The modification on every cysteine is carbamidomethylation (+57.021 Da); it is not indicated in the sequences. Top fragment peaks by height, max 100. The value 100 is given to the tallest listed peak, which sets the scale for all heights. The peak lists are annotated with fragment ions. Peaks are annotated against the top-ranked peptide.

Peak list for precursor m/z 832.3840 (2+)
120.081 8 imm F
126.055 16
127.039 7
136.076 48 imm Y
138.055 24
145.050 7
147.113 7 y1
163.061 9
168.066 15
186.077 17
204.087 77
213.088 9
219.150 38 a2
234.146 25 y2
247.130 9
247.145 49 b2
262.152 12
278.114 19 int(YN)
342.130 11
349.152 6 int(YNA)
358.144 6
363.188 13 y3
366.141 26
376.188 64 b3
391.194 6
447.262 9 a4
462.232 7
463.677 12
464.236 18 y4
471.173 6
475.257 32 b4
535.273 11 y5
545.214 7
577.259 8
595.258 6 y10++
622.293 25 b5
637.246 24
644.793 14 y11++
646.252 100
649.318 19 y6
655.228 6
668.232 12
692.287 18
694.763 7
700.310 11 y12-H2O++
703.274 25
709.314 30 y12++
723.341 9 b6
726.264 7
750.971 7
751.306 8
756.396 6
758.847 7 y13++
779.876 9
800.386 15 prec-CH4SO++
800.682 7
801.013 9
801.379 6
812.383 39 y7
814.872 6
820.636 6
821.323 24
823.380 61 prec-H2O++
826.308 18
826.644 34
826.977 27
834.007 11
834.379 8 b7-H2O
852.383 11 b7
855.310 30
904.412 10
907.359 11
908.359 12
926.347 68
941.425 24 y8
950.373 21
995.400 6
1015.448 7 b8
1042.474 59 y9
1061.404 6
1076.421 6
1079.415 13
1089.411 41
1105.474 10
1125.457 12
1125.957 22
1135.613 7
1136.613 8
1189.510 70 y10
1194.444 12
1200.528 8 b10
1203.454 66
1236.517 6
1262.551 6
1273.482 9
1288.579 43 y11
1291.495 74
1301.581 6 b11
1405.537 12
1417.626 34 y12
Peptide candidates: {"FVEVM(+15.99)TEYNATQ(+0.98)SK": 0.99}
Formula: C72H110N16O27S
Calculated mass: 1662.7447 Da
Error: +5.3 ppm
Intensity explained: 43%
Backbone bonds with an ion: 13 of 13
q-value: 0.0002
Measured neutral mass: 1662.753 Da
Residues whose order the peaks leave open: none

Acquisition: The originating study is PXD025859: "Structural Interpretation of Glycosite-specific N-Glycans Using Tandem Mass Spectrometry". Sample conditions: organism: Mus musculus; material: brain; treatment: sialidase. Digestion was done with trypsin. For these measurements the instrument was Orbitrap Fusion Lumos and fragmentation was done by HCD.